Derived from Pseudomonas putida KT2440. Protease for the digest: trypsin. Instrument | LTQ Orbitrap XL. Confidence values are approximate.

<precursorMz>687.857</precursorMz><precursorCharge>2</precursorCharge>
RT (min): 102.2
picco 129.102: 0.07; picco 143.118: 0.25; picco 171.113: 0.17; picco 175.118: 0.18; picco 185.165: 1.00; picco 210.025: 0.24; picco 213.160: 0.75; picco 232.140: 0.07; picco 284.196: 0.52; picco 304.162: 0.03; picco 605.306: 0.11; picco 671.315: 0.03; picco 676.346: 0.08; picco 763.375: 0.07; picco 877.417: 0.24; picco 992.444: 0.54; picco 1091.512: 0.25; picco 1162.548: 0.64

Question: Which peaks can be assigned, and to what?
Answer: 175.12 -> y1; 304.16 -> y2; 605.31 -> y5; 676.35 -> y6; 763.38 -> y7; 877.42 -> y8; 992.44 -> y9; 1091.51 -> y10; 1162.55 -> y11; 213.16 -> b2; 284.20 -> b3; 185.17 -> a2; 143.12 -> internal AV-CO; 171.11 -> internal AV

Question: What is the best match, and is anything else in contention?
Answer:
* VIAVDNSAAMVER, 0.95